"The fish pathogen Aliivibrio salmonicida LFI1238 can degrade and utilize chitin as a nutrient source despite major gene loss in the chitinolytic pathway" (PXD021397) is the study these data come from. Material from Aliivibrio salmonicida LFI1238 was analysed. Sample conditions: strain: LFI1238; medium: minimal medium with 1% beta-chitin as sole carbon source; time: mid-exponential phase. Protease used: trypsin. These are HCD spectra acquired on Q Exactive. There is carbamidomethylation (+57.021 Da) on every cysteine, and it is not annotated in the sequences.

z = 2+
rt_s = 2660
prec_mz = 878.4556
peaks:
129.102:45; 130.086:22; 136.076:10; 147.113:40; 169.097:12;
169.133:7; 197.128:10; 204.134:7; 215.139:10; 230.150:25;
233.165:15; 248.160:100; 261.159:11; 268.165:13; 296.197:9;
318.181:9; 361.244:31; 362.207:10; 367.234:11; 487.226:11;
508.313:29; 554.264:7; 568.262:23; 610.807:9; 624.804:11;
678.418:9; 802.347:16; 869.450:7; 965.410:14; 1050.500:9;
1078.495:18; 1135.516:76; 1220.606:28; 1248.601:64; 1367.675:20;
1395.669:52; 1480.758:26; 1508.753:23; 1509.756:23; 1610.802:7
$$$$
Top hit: SNERWEYLGIFITK
Confidence: 0.99
Monoisotopic mass: 1754.8992 Da
Mass error: -1.4 ppm
Intensity explained: 91%
Bond coverage: 9 of 13
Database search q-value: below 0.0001
Source protein: Exported protein, putative phage protein (VSAL_I1922, B6EGM7)
Neutral mass: 1754.897 Da
Fragment annotation: 147.113 is y(1), 248.160 is y(2), 361.244 is y(3), 508.313 is y(4), 678.418 is y(6), 487.226 is b(4), 802.347 is b(6), 965.410 is b(7), 1078.495 is b(8), 1135.516 is b(9), 568.262 is b(9)²⁺, 1248.601 is b(10), 624.804 is b(10)²⁺, 1395.669 is b(11), 1508.753 is b(12), 129.102 is y(1)-H2O, 130.086 is y(1)-NH3, 230.150 is y(2)-H2O, 1050.500 is a(8), 1220.606 is a(10), 1367.675 is a(11), 1480.758 is a(12), 869.450 is precursor-H2O²⁺, 197.128 is internal IT-H2O, 215.139 is internal IT, 233.165 is internal IF-CO, 261.159 is internal IF, 318.181 is internal GIF, 362.207 is internal FIT, 136.076 is Y immonium, 1509.756 is b(12) isotope